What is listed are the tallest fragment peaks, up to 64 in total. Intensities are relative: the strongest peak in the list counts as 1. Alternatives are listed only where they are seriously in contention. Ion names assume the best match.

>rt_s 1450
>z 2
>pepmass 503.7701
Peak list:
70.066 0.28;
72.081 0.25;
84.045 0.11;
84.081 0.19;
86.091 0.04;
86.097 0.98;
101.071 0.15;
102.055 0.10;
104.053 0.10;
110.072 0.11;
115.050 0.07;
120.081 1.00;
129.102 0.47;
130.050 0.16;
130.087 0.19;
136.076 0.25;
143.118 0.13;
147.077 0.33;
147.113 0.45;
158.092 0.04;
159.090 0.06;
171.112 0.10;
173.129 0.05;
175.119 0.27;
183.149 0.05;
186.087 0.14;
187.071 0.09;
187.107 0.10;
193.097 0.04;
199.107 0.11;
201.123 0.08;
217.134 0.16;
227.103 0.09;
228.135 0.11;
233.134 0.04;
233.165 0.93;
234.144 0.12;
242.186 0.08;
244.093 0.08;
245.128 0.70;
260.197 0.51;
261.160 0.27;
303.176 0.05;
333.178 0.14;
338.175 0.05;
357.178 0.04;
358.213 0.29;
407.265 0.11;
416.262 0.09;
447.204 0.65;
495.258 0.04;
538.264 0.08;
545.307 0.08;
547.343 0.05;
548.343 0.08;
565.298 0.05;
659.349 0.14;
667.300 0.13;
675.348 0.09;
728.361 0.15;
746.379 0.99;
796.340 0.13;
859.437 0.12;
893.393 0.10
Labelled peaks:
mz,ion
175.119,y1 +R
303.176,y2 +Q
416.262,y3 +I
545.307,y4 +E
659.349,y5 +N
746.379,y6 +S
261.160,b2 +FL
158.092,y1-NH3
728.361,y6-H2O
233.165,a2
495.258,p-NH3++
357.178,NEI internal
84.045,imm. E-H2O
86.097,imm. L/I
101.071,imm. Q
102.055,imm. E
120.081,imm. F
Candidate sequences:
  FLSNEIQR (confidence 99%)
Modified residues: none
Elemental formula: C44H71N13O14
Calculated monoisotopic mass: 1005.5243 Da
Precursor mass error: +1.3 ppm
Bond coverage: 6 of 7
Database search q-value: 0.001
Protein match: Uncharacterized protein (PSYICH_LOCUS6088, A0A9P0CV56)
Residues: 143-150

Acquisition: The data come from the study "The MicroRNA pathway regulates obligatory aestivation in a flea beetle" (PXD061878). Biological source: Psylliodes chrysocephalus. Recorded for this sample: material: whole body, adult females (pool of 4). Protease for the digest: trypsin. Run on Q Exactive, fragmented with HCD.